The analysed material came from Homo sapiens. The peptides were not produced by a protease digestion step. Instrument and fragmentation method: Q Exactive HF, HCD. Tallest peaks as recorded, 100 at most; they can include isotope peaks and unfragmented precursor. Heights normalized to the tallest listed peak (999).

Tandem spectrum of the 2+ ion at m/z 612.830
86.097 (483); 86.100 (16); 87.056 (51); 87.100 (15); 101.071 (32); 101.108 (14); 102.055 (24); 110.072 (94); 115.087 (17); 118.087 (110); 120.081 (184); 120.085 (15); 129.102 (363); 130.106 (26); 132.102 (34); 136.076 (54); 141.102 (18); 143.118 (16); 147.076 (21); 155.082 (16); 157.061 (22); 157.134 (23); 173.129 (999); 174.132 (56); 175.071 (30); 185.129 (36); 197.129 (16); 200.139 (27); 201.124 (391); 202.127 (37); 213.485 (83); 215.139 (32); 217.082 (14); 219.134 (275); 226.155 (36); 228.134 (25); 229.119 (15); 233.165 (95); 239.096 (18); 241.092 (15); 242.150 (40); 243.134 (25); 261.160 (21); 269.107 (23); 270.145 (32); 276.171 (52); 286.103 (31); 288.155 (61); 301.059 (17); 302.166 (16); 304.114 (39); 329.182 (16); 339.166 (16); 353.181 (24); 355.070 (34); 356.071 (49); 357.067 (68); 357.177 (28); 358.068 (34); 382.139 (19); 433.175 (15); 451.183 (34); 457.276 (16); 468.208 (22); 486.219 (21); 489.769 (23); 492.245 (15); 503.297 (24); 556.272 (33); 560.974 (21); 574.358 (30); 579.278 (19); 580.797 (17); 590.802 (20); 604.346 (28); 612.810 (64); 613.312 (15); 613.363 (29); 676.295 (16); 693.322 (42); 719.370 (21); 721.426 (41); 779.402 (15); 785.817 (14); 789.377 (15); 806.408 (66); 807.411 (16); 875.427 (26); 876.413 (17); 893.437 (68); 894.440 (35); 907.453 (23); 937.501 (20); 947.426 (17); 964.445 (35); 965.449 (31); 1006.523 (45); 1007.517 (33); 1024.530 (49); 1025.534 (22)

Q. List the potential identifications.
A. SLSSEFKNITV
Probability correct: 0.99

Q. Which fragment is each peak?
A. 86.10 (imm(L/I)); 87.06 (imm(N)); 87.10 (imm(L/I) iso1); 101.11 (imm(K)); 102.06 (imm(E)); 118.09 (y1+); 120.08 (imm(F)); 147.08 (SS-CO internal); 157.06 (SS-H2O internal); 173.13 (a2+); 174.13 (a2+ iso1); 175.07 (SS internal); 197.13 (IT-H2O internal); 200.14 (NI-CO internal); 201.12 (b2+); 202.13 (b2+ iso1); 215.14 (IT internal); 217.08 (SE internal); 219.13 (y2+); 228.13 (NI internal); 270.15 (b3-H2O+); 276.17 (FK internal); 286.10 (SSE-H2O internal); 288.16 (b3+); 304.11 (SSE internal); 329.18 (NIT internal); 357.18 (b4-H2O+); 451.18 (SSEF internal); 457.28 (KNIT internal); 486.22 (b5-H2O+); 492.25 (SEFK internal); 503.30 (FKNI internal); 574.36 (y5+); 721.43 (y6+); 779.40 (b7+); 875.43 (b8-H2O+); 876.41 (b8-NH3+); 893.44 (b8+); 894.44 (b8+ iso1); 937.50 (y8+); 1006.52 (b9+); 1007.52 (b9+ iso1); 1024.53 (y9+); 1025.53 (y9+ iso1)

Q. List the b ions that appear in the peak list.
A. b2, b3, b7, b8 and b9.

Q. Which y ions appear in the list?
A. y1, y2, y5, y6, y8 and y9.

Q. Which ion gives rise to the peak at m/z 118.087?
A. The identity of the m/z 118.087 peak is y1+: the last residue (V), charge 1+.

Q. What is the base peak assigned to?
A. Ion: a2+. m/z: 173.129. Corresponds to the first 2 residues (SL), charge 1+, minus CO.